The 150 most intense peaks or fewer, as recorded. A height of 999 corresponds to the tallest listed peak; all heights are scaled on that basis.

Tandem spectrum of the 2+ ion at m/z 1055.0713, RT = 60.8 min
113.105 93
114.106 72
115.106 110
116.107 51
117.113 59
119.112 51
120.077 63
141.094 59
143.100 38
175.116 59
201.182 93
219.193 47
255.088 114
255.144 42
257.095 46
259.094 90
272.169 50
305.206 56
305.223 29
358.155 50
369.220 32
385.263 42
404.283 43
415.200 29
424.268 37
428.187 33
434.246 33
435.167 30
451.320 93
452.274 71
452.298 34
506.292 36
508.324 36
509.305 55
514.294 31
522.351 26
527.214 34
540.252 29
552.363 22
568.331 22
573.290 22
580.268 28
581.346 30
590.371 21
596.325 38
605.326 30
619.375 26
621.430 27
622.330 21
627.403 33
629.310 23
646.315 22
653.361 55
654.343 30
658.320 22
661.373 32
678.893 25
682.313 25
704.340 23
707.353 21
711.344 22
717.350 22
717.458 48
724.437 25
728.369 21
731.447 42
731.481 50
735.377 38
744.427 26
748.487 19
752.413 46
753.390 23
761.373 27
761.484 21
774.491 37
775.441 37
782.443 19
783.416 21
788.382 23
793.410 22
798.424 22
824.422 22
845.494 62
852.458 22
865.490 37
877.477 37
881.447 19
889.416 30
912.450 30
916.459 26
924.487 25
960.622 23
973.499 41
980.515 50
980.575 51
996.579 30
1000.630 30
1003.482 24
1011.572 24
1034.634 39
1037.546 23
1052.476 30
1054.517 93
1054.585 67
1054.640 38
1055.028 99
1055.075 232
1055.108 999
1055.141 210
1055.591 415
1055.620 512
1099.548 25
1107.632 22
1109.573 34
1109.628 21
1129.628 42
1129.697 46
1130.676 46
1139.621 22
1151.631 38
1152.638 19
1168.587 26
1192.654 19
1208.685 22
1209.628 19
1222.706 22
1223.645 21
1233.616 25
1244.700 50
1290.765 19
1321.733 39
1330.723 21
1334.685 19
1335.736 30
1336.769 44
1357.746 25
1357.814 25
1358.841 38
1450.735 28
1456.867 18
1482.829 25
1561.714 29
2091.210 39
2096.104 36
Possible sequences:
#1 [iTRAQ8plex]-FGSGVIDELLFLELPR (99%)
PTMs: an iTRAQ 8-plex tag on the N-terminus
Formula: C92[13C]7H157N22[15N]O27
Calculated monoisotopic mass: 2108.1824 Da
Mass error: -25.8 ppm
Intensity explained: 16%
Bonds covered: 14 of 15
Residues whose order the peaks leave open: none
Peak assignments:
- 113.105: reporter
- 114.106: reporter
- 115.106: reporter
- 116.107: reporter
- 117.113: reporter
- 119.112: reporter
- 175.116: y1
- 255.144: y2-17
- 272.169: y2
- 385.263: y3
- 452.274: b1
- 509.305: b2
- 514.294: y4
- 568.331: a3
- 596.325: b3
- 653.361: b4
- 752.413: b5
- 865.490: b6
- 980.515: b7
- 1000.630: y8
- 1109.573: b8
- 1244.700: y10
- 1335.736: b10
- 1357.746: y11
- 1482.829: b11

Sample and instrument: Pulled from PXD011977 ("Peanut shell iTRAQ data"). Taxonomy: Arachis hypogaea. Recorded for this sample: run type: fraction series; material: shell; extract: high-pH reversed-phase peptide fraction; itraq channels: mixed treatment conditions. The enzyme used for digestion was trypsin. Spectra from TripleTOF 5600.